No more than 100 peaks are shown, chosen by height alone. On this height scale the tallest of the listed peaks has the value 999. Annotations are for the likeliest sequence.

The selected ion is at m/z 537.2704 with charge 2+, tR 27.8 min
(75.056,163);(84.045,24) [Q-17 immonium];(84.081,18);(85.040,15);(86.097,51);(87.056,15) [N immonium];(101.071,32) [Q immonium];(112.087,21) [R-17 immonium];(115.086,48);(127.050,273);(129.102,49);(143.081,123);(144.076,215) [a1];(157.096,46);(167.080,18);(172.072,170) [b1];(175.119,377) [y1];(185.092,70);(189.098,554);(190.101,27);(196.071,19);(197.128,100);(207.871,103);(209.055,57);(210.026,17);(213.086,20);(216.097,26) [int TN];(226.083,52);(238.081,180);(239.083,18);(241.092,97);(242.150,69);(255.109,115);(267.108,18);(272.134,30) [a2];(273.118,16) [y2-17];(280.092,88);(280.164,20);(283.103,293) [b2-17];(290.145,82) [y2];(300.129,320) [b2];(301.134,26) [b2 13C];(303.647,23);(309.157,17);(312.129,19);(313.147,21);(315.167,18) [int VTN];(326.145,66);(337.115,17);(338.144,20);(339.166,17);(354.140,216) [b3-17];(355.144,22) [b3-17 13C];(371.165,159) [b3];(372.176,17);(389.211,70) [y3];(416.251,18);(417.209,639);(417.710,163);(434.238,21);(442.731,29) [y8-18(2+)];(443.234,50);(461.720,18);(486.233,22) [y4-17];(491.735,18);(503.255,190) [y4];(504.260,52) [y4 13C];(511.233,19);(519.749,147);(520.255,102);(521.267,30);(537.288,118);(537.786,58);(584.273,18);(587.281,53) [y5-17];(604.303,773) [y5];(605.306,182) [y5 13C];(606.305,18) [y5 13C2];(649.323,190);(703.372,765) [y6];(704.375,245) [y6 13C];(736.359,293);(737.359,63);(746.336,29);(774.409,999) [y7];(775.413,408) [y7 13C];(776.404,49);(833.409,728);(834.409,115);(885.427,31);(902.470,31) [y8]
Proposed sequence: (cam)-NQAVTNVDR
Probability: 0.90
Mods: carbamidomethylation on the N-terminus | Elemental formula: C42H72N16O17 | Share of listed intensity explained: 51% | Protein match: Chaperone protein DnaK (dnaK, A0A9R0P7W7) | Protein positions: 56-64 | Species: Amycolatopsis mediterranei | Observed mass: 1072.526 Da | Order not fixed by the main ion series: none

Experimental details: The sample was taken from Amycolatopsis mediterranei S699. The sample: material: cells. Proteolysis was carried out with trypsin. For these measurements the instrument was Q Exactive.